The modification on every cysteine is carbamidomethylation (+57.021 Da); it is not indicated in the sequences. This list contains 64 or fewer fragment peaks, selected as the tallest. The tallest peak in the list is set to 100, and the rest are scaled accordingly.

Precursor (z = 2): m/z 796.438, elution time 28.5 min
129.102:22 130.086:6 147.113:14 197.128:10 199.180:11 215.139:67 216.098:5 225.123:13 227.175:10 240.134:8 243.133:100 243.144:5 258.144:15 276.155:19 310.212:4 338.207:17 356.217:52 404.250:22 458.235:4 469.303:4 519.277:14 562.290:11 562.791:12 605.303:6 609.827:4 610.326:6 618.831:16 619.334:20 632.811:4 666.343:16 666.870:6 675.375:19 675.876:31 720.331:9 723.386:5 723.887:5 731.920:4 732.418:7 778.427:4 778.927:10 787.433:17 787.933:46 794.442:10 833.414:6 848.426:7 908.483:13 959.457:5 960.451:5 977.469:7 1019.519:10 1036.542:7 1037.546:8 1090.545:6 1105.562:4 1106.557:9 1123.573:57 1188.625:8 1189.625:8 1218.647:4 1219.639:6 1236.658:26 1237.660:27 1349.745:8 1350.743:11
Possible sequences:
- ELLLSQNKFDKEK [0.99]
Modified residues: none
Molecular formula: C71H118N18O23
Theoretical neutral mass: 1590.8617 Da
Explained intensity: 84%
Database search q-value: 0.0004
Marked peaks: [(129.102, "y1-H2O"), (130.086, "y1-NH3"), (147.113, "y1"), (199.180, "internal-LL-CO"), (215.139, "a2"), (216.098, "internal-SQ"), (225.123, "b2-H2O"), (227.175, "internal-LL"), (243.133, "b2"), (243.144, "internal-NK"), (258.144, "y2-H2O"), (276.155, "y2"), (338.207, "b3-H2O"), (356.217, "b3"), (404.250, "y3"), (458.235, "internal-SQNK"), (469.303, "b4"), (519.277, "y4"), (562.290, "y9 2+"), (562.791, "y9 2+ 13C"), (609.827, "y10-H2O 2+"), (618.831, "y10 2+"), (619.334, "y10 2+ 13C"), (666.343, "y5"), (675.375, "y11 2+"), (675.876, "y11 2+ 13C"), (723.386, "b12 2+"), (723.887, "b12 2+ 13C"), (731.920, "y12 2+"), (732.418, "y12 2+ 13C"), (787.433, "precursor-H2O 2+"), (794.442, "y6"), (908.483, "y7"), (1019.519, "y8-NH3"), (1036.542, "y8"), (1037.546, "y8 13C"), (1105.562, "y9-H2O"), (1106.557, "y9-NH3"), (1123.573, "y9"), (1188.625, "b10"), (1189.625, "b10 13C"), (1218.647, "y10-H2O"), (1219.639, "y10-NH3"), (1236.658, "y10"), (1237.660, "y10 13C"), (1349.745, "y11"), (1350.743, "y11 13C")]

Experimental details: Digestion enzyme: trypsin. Tandem mass spectra were obtained on Orbitrap Fusion.